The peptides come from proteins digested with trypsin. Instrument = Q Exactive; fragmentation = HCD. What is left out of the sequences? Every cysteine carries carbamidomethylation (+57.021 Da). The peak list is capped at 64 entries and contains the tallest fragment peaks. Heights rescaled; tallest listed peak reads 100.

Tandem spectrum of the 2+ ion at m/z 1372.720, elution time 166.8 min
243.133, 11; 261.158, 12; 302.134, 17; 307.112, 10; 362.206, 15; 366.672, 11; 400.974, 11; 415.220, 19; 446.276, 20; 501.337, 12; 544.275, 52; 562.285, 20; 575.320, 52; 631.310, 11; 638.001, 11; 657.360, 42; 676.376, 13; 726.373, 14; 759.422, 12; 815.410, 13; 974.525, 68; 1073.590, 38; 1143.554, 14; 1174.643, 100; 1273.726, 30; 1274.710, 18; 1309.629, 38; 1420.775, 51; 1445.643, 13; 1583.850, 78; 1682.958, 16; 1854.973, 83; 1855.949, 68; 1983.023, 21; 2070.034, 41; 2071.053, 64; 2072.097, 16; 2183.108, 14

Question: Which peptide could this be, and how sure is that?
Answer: FLTEALSQGDVYFVTVSQAIEWIK, probability 99%

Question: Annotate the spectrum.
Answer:
y3	446.276
y4	575.320
y8	974.525
y9	1073.590
y10	1174.643
y11	1273.726
y12	1420.775
y13	1583.850
y16	1854.973
y17	1983.023
y18	2070.034
y19	2183.108
b2	261.158
b3	362.206
b5	562.285
b5-18	544.275
b6-18	657.360
b11-18	1143.554
int. IE	243.133
int. TEA	302.134
int. LTEA	415.220
y18 iso1	2071.053

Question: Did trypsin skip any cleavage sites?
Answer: No missed cleavages.

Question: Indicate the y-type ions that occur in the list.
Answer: y3, y4, y8, y9, y10, y11, y12, y13, y16, y17, y18 and y19.

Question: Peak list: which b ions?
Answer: b2, b3 and b5.

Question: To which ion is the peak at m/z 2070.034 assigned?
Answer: The peak at m/z 2070.034 is assigned to y18, which represents the last 18 residues (SQGDVYFVTVSQAIEWIK), charge 1+.